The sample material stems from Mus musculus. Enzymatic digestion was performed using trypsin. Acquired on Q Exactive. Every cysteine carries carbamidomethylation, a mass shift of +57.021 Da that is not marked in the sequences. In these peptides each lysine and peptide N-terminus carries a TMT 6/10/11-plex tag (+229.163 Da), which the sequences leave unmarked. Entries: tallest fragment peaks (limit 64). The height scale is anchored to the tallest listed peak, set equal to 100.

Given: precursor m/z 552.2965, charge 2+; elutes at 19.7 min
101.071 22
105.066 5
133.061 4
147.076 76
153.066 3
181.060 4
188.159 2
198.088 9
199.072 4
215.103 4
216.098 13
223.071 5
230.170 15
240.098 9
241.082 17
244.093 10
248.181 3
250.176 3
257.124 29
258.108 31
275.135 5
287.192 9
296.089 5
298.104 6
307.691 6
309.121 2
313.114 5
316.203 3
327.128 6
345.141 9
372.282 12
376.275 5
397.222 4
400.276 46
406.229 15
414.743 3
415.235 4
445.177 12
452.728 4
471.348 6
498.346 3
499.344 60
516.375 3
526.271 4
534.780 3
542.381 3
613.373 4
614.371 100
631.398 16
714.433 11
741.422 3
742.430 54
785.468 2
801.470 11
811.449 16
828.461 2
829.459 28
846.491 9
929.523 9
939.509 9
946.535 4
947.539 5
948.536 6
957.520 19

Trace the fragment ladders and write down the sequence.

Neutral precursor mass: 1102.578 Da, from m/z 552.2965 at charge 2+.

Reading the b ions from the N-terminus, with a proton (1.007) as the start:
b1 287.192: +286.185 = G with the terminal +229.16
b2 400.276: +113.084 = L/I
b3 499.344: +99.068 = V
b4 614.371: +115.027 = D
b5 742.430: +128.059 = Q
b6 829.459: +87.029 = S
b7 957.520: +128.061 = Q
From the end of the b ladder to the whole peptide (MH+, less water): 128.06 = Q

This spectrum was matched to GIVDQSQQ, which has a computed mass of 1102.582 Da. The masses do not tell L from I, so that choice is not read from the ladders.

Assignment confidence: 99%
Fragment matches: immonium Q (101.071); y1 (147.076); internal QS-H2O (198.088); internal VD (215.103); internal QS (216.098); whole tag (230.170); internal DQ (244.093); y2-H2O (257.124); y2-NH3 (258.108); y2 (275.135); b1 (287.192); y3-NH3 (345.141); a2 (372.282); b2 (400.276); a3 (471.348); b3 (499.344); b4 (614.371); a5 (714.433); b5 (742.430); a6 (801.470); b6-H2O (811.449); b6 (829.459); a7 (929.523); b7-H2O (939.509); b7 (957.520)